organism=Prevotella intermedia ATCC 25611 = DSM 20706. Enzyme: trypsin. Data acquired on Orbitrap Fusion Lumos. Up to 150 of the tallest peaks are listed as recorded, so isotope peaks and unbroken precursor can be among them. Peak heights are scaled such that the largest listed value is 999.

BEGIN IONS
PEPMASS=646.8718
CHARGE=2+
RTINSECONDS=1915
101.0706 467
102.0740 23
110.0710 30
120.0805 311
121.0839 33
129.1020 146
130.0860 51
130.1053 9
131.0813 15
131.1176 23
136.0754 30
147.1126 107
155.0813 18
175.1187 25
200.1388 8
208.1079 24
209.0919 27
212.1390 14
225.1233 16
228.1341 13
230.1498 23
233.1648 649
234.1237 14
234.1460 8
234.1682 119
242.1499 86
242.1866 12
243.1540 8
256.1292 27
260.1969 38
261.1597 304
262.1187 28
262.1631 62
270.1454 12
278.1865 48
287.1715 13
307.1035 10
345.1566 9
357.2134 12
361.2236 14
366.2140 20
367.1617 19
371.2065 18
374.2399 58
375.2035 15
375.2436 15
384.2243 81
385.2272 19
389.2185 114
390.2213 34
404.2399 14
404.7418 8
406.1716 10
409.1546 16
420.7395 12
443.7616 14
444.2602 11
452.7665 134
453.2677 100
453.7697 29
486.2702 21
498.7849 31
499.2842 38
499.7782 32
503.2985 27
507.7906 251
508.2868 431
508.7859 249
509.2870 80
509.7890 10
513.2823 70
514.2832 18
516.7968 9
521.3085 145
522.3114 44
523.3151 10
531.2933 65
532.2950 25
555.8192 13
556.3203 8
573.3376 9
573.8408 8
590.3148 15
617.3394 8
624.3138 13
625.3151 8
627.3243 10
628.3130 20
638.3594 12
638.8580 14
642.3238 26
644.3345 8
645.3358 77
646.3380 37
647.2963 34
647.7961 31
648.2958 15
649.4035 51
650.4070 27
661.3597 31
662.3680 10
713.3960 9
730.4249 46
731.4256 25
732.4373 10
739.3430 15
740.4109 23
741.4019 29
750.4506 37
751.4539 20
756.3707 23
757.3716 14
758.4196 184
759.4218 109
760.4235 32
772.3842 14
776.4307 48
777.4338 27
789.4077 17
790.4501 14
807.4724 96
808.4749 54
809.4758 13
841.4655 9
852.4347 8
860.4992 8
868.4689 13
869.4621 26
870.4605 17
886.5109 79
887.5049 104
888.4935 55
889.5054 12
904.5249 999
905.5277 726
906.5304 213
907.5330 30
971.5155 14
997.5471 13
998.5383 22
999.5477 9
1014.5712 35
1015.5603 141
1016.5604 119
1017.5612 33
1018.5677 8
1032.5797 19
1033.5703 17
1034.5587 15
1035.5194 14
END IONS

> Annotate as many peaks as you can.
y1 (147.1126), y2 (260.1969), y3 (374.2399), y4 (521.3085), y5 (649.4035), y6 (750.4506), y7 (807.4724), y7(2+) (404.2399), y8 (904.5249), y8(2+) (452.7665), y9 (1032.5797), y9(2+) (516.7968), y10(2+) (573.3376), b2 (261.1597), b3 (389.2185), b4 (486.2702), b6 (644.3345), y1-H2O (129.1020), y1-NH3 (130.0860), y2-H2O (242.1866), y3-NH3 (357.2134), y4-H2O (503.2985), y7-NH3 (790.4501), y8-H2O (886.5109), y8-NH3 (887.5049), y8-H2O(2+) (443.7616), y9-H2O (1014.5712), y9-NH3 (1015.5603), y9-H2O(2+) (507.7906), y9-NH3(2+) (508.2868), b3-H2O (371.2065), a2 (233.1648), a3 (361.2236), precursor-NH3(2+) (638.3594), internal PG (155.0813), internal NL-CO (200.1388), internal TK-H2O (212.1390), internal NL (228.1341), internal TK (230.1498), internal FN-CO (234.1237), internal LQ (242.1499), internal PGT (256.1292), internal FN (262.1187), internal GTK (287.1715), internal FNL (375.2035), internal PGTK (384.2243), internal PGTKF (531.2933), internal PGTKFN (645.3358), Q immonium (101.0706), F immonium (120.0805), Q immonium iso1 (102.0740), F immonium iso1 (121.0839), y1-H2O iso1 (130.1053), a2 iso1 (234.1682), internal LQ iso1 (243.1540), b2 iso1 (262.1631), y3 iso1 (375.2436), internal PGTK iso1 (385.2272), b3 iso1 (390.2213), y7(2+) iso1 (404.7418), y8-H2O(2+) iso1 (444.2602), y8(2+) iso1 (453.2677), y8(2+) iso2 (453.7697), y9-NH3(2+) iso1 (508.7859), y9-NH3(2+) iso2 (509.2870), y9-NH3(2+) iso3 (509.7890), y4 iso1 (522.3114), y4 iso2 (523.3151), internal PGTKF iso1 (532.2950), y10(2+) iso1 (573.8408), precursor-NH3(2+) iso1 (638.8580), internal PGTKFN iso1 (646.3380), y5 iso1 (650.4070), y6 iso1 (751.4539), y7 iso1 (808.4749), y7 iso2 (809.4758), y8 iso1 (905.5277), y8 iso2 (906.5304), y8 iso3 (907.5330), y9-NH3 iso1 (1016.5604), y9-NH3 iso2 (1017.5612), y9-NH3 iso3 (1018.5677)

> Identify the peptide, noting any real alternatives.
FLQPGTKFNLK
ID confidence: 0.99
Next best: none